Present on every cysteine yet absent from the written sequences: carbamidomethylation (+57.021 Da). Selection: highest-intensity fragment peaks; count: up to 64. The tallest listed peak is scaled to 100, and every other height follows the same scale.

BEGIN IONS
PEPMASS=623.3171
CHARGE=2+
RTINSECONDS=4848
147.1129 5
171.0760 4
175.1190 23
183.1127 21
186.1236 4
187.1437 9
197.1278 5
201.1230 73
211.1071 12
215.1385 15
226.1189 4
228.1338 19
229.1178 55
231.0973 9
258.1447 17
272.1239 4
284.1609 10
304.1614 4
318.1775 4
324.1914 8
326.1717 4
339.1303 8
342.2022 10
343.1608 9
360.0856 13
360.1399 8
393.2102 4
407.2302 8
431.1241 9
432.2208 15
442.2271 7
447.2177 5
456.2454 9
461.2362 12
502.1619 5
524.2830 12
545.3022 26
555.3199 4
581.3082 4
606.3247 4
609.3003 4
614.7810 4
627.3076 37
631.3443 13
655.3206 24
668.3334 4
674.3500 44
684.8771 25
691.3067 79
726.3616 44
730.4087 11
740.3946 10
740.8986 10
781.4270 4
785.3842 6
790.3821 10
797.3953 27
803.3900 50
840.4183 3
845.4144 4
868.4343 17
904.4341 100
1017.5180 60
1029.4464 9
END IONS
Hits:
#1 EVLTEELQER: 0.99
PTMs: none
Formula: C52H88N14O21
Theoretical neutral mass: 1244.6248 Da
Intensity explained: 49%
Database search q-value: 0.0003
Protein match: Transcriptional regulator (B9G79_02625, A0A1Z3N4Y0)
Location: 19-28
Protein's organism: Bdellovibrio bacteriovorus
Residues whose order the peaks leave open: E1-V2
Annotation:
ion	m/z
y1	175.12
internal LT-CO	187.14
internal LT-H2O	197.13
a2	201.12
b2-H2O	211.11
internal LT	215.14
b2	229.12
internal TE	231.10
y2	304.16
b3-H2O	324.19
b3	342.20
internal TEE	360.14
y3	432.22
y4	545.30
y5	674.35
y6-H2O	785.38
y6	803.39
y7	904.43
y8	1017.52

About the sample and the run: Proteins were digested with trypsin. Fragmentation = HCD.